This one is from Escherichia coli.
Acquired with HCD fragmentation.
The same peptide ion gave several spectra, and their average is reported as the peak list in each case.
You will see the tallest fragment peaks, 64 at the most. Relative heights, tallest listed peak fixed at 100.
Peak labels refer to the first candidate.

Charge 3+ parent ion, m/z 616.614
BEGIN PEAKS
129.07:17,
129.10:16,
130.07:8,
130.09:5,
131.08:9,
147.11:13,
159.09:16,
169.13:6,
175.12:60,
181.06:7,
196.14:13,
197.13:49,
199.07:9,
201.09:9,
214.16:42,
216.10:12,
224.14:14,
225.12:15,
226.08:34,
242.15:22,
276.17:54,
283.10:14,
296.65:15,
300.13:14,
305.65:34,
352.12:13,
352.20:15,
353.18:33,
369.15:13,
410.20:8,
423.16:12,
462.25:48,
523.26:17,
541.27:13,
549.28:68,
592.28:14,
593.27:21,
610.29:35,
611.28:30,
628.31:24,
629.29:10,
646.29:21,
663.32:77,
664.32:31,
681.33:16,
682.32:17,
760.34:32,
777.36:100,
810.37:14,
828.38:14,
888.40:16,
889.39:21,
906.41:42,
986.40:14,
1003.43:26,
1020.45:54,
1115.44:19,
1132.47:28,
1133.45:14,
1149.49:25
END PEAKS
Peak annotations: 175.12: y1 +R, 276.17: y2 +T, 462.25: y3 +W, 549.28: y4 +S, 663.32: y5 +N, 777.36: y6 +N, 906.41: y7 +E, 1020.45: y8 +N, 1149.49: y9 +E, 242.15: b2 +QI, 541.27: b5 +QGN, 628.31: b6 +S, 828.38: b8 +AE, 646.29: y5-17, 760.34: y6-17, 888.40: y7-18, 889.39: y7-17, 1003.43: y8-17, 1132.47: y9-17, 224.14: b2-18, 225.12: b2-17, 352.20: b3-18, 353.18: b3-17, 410.20: b4-17, 523.26: b5-18, 610.29: b6-18, 611.28: b6-17, 681.33: b7-18, 682.32: b7-17, 810.37: b8-18, 214.16: a2, 201.09: AE internal, 300.13: QGN internal, 159.09: imm. W, 664.32: y5 M+1
Potential peptides:
  QIQGNSAENENNSWTR: 0.99
Molecular formula: C74H114N26O30
Calculated monoisotopic mass: 1846.8194 Da
Species: Escherichia coli